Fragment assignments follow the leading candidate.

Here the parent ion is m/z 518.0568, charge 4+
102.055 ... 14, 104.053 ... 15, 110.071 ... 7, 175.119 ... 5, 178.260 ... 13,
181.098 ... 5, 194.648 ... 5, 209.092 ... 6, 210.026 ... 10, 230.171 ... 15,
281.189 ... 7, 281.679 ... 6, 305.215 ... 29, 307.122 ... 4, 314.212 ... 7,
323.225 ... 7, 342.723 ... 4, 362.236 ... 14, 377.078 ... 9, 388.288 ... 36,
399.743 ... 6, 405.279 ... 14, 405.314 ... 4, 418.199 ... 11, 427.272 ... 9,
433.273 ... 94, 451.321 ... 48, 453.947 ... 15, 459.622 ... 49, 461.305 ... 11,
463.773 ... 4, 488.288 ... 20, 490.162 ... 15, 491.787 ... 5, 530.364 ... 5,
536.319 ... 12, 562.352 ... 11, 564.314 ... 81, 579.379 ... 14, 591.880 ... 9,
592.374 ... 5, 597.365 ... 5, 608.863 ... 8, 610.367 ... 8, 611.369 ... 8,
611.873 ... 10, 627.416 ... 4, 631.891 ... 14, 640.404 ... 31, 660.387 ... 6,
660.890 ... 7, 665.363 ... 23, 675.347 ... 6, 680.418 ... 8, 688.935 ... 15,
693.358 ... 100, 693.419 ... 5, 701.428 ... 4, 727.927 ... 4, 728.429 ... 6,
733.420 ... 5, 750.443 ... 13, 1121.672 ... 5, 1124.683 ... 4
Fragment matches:
ion	m/z
y1 +K[TMTpro]	451.321
y2 +Q	579.379
y3 +N	693.419
y4 +G	750.443
y5 2+ +K[TMTpro]	591.880
y6 2+ +P	640.404
y6 3+	427.272
y7 2+ +P	688.935
y7 3+	459.622
b1 +[TMTpro]-G	362.236
b2 +A	433.273
b3 +M	564.314
b4 +E	693.358
b7 2+ +PPK[TMTpro]	660.387
y2-NH3	562.352
y2-NH3 2+	281.679
y4-NH3	733.420
y6-NH3 2+	631.891
y7-NH3 2+	680.418
b4-H2O	675.347
a2	405.279
a3	536.319
a4	665.363
internal-PK[TMTpro]	530.364
internal-PPK[TMTpro]	627.416
internal-PK[TMTpro]GN	701.428
imm E	102.055
imm M	104.053
tag ion	305.215
b7 2+ isotope	660.890
Best match: [TMTpro]-GAMEPPK[TMTpro]GNQK[TMTpro], 99%
Modifications: a TMTpro tag on the N-terminus, a TMTpro tag on K7 and a TMTpro tag on K11; Precursor error: +2.9 ppm; Explained intensity: 69%; Backbone bonds with an ion: 10 of 10; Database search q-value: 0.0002; Protein: Myomesin-1 (Myom1, Q62234); Residues: 1655-1665; Taxon: Mus musculus; Order taken from the database: none

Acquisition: Source organism: Mus musculus. Sample conditions: material: heart. Cleavage enzyme: trypsin. Precursors were fragmented using HCD; instrument: Orbitrap Fusion Lumos.